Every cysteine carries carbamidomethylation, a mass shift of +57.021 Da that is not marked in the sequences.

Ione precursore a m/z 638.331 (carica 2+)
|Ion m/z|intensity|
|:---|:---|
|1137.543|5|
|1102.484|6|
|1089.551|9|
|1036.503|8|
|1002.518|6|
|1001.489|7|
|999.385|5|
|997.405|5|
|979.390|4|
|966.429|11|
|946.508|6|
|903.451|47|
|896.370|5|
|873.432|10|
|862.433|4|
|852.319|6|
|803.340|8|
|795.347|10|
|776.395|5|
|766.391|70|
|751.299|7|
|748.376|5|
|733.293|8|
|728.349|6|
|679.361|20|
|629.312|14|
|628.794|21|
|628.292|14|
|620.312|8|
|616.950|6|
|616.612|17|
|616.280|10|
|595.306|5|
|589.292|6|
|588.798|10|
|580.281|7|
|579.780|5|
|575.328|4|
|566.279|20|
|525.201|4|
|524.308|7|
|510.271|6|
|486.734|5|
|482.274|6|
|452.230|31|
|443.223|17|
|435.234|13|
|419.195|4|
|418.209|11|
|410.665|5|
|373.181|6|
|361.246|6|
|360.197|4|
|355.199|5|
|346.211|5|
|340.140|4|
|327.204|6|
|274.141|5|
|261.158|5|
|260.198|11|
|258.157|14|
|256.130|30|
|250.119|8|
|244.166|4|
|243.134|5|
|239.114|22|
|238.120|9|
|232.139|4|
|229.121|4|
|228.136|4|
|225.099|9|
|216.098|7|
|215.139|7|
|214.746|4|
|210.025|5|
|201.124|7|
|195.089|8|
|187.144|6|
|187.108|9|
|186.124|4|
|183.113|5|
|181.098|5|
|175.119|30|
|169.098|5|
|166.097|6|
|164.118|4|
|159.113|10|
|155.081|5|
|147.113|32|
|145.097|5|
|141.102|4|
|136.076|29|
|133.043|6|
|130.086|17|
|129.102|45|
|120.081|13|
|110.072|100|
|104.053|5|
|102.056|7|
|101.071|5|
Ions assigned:
  104.053 imm(M)
  110.072 imm(H)
  136.076 imm(Y)
  159.113 a2
  169.098 b2-H2O
  175.119 y1
  183.113 SI-H2O internal
  187.108 b2
  201.124 SI internal
  225.099 HS internal
  256.130 b3-H2O
  274.141 b3
  355.199 b4-H2O
  418.209 y3-NH3
  435.234 y3
  443.223 y7-H2O++
  452.230 y7++
  482.274 a5
  510.271 b5
  566.279 y4
  580.281 y10-NH3++
  588.798 y10++
  679.361 y5
  748.376 y6-H2O
  766.391 y6
  903.451 y7
  1002.518 y8
  1089.551 y9
Putative peptide: VSSVHSIMPYR
Match probability: 99%
Other candidates: n/a
Mods: none
Elemental formula: C56H90N16O16S
Matched intensity: 48%
Backbone bonds with an ion: 9 of 10
Protein: Uncharacterized protein (DPMN_105037, A0A9D4HGB3)
Position in protein: 578-588
Observed mass: 1274.647 Da
Residues whose order the peaks leave open: P9-Y10

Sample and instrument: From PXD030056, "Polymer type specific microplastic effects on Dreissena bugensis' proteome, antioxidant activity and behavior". The sample was prepared from Dreissena rostriformis bugensis. Quagga mussels (Dreissena bugensis) were exposed for nine days to microplastic particles of polyamide, polyethylene terephthalate, polystyrene or polylactic acid, or to ground mussel shell as a natural particle control. Behaviour, antioxidant enzyme activity and the digestive gland proteome were compared between exposure groups. Sample details: material: digestive gland. Enzyme: trypsin. The peptides were measured on Q Exactive HF-X.